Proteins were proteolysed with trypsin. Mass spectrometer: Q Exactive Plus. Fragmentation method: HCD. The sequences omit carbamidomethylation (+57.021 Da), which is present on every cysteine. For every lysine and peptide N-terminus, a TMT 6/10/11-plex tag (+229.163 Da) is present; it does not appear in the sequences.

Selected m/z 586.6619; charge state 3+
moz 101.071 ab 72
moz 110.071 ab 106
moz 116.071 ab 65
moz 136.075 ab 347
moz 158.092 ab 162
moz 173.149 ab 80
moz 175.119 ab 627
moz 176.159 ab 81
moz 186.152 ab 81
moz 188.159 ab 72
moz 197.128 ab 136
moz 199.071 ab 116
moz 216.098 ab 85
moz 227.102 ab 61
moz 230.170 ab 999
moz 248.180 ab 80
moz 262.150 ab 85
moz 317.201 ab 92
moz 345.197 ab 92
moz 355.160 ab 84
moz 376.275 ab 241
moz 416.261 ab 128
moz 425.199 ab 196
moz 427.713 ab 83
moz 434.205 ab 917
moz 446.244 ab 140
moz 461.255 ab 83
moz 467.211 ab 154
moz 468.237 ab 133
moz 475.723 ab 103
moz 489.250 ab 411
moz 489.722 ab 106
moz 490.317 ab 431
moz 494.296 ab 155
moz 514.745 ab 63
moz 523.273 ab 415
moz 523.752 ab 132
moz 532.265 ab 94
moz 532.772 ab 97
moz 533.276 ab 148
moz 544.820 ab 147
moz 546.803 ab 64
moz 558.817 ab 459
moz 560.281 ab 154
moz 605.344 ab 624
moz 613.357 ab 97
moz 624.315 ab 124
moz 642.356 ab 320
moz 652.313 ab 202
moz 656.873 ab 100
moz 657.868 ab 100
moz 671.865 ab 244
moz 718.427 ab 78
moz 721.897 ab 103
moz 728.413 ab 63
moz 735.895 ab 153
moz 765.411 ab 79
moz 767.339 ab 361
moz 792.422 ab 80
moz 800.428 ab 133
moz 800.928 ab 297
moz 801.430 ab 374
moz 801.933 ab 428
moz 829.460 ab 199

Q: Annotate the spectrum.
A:
m/z 101.071: imm. Q
m/z 158.092: y1-NH3
m/z 175.119: y1
m/z 230.170: intact tag
m/z 317.201: b1
m/z 355.160: PEQ internal
m/z 416.261: y3
m/z 446.244: b2
m/z 494.296: b5^2
m/z 533.276: b3
m/z 558.817: b6^2
m/z 613.357: y8^2
m/z 642.356: y5
m/z 656.873: y9^2
m/z 671.865: b8^2
m/z 735.895: b9^2

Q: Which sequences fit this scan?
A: SESPKEPEQLR
Match probability: 99%
Runners-up: none found